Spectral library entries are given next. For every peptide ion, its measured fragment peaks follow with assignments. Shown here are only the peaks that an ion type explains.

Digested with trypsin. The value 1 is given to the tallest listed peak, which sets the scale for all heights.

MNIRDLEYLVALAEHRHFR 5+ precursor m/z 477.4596
368.19 (0.147) (y5-NH3++), 376.71 (0.563) (y5++), 405.20 (0.240) (int. EHR-H2O), 423.21 (0.180) (int. EHR), 441.23 (0.143) (y6++), 442.23 (0.360) (y3-NH3), 459.25 (0.483) (y3), 499.27 (0.320) (int. NIRD),
533.29 (0.423) (y8++), 568.82 (0.193) (y9++), 578.29 (0.463) (int. HRHF), 613.28 (0.310) (b5-NH3), 630.30 (0.463) (b5), 713.40 (0.267) (y17+++), 735.39 (0.323) (y5-NH3), 743.39 (0.667) (b6),
844.44 (0.470) (a7), 864.42 (0.173) (y6-NH3), 872.43 (1.000) (b7), 935.46 (0.513) (y7-NH3), 1007.50 (0.770) (a8), 1035.49 (0.323) (b8)
Chance of being right: 0.99

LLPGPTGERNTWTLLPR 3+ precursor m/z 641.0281
272.17 (0.180) (y2), 368.23 (0.154) (y3-NH3), 385.26 (0.189) (y3), 599.38 (0.158) (y5), 671.87 (0.631) (y11++), 722.40 (0.526) (y12++), 722.90 (0.540) (y12++ isotope), 770.92 (0.338) (y13++),
771.42 (0.531) (y13++ isotope), 785.47 (0.338) (y6), 799.43 (0.631) (y14++), 799.93 (1.000) (y14++ isotope), 847.96 (0.754) (y15++), 848.46 (0.912) (y15++ isotope), 1139.64 (0.294) (y9-NH3)
Chance of being right: 0.99

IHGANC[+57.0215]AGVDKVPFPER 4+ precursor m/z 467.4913
245.13 (0.095) (int. PF), 251.15 (0.312) (b2), 308.17 (0.537) (b3), 342.19 (0.116) (int. PFP), 343.20 (0.102) (int. VDK), 374.17 (0.151) (int. FPE), 384.19 (0.769) (y3-NH3), 401.21 (0.312) (y3),
493.26 (0.253) (b5), 548.29 (0.361) (y4), 562.28 (0.218) (b11++), 603.28 (0.070) (b12-NH3++), 628.31 (0.063) (y5-NH3), 645.34 (1.000) (y5), 744.42 (0.158) (y6), 764.31 (0.151) (b8-NH3),
987.54 (0.130) (y8)
Chance of being right: 0.99